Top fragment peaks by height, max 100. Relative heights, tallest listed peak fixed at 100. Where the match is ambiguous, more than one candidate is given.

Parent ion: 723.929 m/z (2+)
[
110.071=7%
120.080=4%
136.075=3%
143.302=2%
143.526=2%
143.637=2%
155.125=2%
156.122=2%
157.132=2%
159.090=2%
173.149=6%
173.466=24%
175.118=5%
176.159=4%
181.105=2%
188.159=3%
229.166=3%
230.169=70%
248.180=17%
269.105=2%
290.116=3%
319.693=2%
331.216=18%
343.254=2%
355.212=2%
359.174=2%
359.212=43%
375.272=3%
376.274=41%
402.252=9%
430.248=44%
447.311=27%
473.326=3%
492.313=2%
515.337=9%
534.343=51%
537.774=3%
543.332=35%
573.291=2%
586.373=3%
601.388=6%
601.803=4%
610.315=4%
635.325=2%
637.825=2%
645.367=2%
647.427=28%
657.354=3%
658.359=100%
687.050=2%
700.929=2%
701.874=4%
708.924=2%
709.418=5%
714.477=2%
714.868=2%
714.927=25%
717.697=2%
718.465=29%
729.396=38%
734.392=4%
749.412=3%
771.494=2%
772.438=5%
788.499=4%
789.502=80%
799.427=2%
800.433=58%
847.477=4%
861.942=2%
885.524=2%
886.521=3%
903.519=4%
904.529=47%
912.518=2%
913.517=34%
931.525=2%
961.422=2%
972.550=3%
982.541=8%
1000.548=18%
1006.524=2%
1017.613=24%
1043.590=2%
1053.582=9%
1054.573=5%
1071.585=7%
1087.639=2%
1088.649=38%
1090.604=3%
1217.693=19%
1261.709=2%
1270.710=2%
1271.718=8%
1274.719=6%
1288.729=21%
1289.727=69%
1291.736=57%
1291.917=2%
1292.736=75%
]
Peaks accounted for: 376.27 = y1, 447.31 = y2, 534.34 = y3, 647.43 = y4, 718.47 = y5, 789.50 = y6, 904.53 = y7, 1017.61 = y8, 1088.65 = y9, 359.21 = b1, 430.25 = b2, 543.33 = b3, 658.36 = b4, 729.40 = b5, 800.43 = b6, 913.52 = b7, 1000.55 = b8, 1071.59 = b9, 771.49 = y6-H2O, 886.52 = y7-H2O, 982.54 = b8-H2O, 1053.58 = b9-H2O, 331.22 = a1, 402.25 = a2, 515.34 = a3, 772.44 = a6, 885.52 = a7, 972.55 = a8, 1043.59 = a9, 714.93 = parent-H2O(2+), 230.17 = intact tag
Call: [TMT6plex]-EAIDAALSAK[TMT6plex], probability 99%
Modified residues: a TMT 6/10/11-plex tag on the N-terminus and a TMT 6/10/11-plex tag on K10; Taxon: Chaetomium thermophilum; Precursor neutral mass: 1445.843 Da; Order taken from the database: none

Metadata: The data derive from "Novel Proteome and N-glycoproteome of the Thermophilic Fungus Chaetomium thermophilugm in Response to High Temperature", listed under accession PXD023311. Source species: Thermochaetoides thermophila. Sample conditions: strain: CGMCC 3.17990; material: mycelium; medium: CCM medium; time: 3 days growth; temperature: 30, 50 and 55 °C mixed in one TMT set; fraction: 17. The enzyme used for digestion was trypsin. Fragmentation by HCD; spectra measured on Q Exactive Plus.